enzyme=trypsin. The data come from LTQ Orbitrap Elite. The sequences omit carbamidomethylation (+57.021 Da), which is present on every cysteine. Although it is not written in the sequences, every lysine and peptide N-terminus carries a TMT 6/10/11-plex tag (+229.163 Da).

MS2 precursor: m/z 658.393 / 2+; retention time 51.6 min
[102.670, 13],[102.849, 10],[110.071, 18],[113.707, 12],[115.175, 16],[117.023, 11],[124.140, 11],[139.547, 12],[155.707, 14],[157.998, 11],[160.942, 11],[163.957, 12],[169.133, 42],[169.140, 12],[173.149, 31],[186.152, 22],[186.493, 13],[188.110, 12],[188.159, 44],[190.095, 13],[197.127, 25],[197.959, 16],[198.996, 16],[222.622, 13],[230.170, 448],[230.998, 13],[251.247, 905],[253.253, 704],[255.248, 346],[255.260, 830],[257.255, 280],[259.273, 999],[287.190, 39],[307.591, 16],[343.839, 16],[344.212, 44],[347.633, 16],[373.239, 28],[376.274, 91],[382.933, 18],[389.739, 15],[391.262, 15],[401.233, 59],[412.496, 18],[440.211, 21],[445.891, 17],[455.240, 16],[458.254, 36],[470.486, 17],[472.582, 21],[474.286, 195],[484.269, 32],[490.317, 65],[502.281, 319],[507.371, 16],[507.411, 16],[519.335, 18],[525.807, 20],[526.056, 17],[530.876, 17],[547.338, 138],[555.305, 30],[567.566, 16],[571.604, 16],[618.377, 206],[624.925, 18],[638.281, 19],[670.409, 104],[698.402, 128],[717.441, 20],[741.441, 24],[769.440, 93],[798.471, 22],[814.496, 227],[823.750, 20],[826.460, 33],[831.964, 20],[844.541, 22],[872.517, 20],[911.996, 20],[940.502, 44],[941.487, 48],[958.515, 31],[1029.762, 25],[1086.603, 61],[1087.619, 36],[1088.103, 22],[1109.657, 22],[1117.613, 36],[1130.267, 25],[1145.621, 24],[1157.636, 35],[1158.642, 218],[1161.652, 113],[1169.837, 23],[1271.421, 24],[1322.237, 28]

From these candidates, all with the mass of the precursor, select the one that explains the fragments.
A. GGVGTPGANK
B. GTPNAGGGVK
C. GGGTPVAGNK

Choice C, GGGTPVAGNK. The b and y ion matches total 8 for A, 4 for B and 14 for C.

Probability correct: 99%
Labelled peaks: whole tag (230.170); b1 (287.190); b2 (344.212); a3 (373.239); y1 (376.274); b3 (401.233); a4 (474.286); b4-H2O (484.269); y2 (490.317); b4 (502.281); y3 (547.338); y4 (618.377); a6 (670.409); b6 (698.402); y5 (717.441); a7 (741.441); b7 (769.440); y6 (814.496); b8 (826.460); b9 (940.502)